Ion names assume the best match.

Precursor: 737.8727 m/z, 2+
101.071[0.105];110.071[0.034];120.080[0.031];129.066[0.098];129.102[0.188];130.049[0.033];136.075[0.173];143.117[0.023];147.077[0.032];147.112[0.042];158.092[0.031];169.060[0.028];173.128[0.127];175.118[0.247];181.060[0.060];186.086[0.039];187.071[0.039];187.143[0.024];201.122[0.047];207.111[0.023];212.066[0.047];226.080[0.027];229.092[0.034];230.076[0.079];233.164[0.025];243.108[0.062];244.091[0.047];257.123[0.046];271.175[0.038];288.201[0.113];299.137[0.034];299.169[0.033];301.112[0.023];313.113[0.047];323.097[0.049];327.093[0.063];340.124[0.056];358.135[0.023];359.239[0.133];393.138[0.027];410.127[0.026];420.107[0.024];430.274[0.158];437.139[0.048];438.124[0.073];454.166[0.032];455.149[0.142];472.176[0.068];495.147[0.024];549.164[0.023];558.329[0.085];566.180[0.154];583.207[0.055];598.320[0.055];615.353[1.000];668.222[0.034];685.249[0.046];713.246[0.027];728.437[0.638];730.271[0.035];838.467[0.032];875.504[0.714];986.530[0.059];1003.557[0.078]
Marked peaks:
- y1+, 175.118
- y2+, 288.201
- y3+, 359.239
- y4+, 430.274
- y5+, 558.329
- y6+, 615.353
- y7+, 728.437
- y8+, 875.504
- y9+, 1003.557
- b2+, 129.066
- b3+, 244.091
- b4+, 358.135
- b5+, 472.176
- y1-NH3+, 158.092
- y2-NH3+, 271.175
- y9-NH3+, 986.530
- b3-H2O+, 226.080
- b4-H2O+, 340.124
- b5-H2O+, 454.166
- b5-NH3+, 455.149
- b6-NH3+, 583.207
- b7-NH3+, 730.271
- a2+, 101.071
- int GQ, 186.086
- int AD, 187.071
- int NN, 229.092
- int DN, 230.076
- int NQ, 243.108
- int GQA, 257.123
- int LGQ, 299.169
- int ADN, 301.112
- imm F, 120.080
Best match: GADNNQFLGQAALR - confident, 99%
Theoretical neutral mass: 1473.7324 Da; Matched intensity: 72%; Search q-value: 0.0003; Measured neutral mass: 1473.731 Da; Order taken from the database: G1-A2

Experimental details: The proteins underwent trypsin digestion. These spectra were measured on Q Exactive. Fragments with a clear isotope pattern were recalculated as singly charged ions.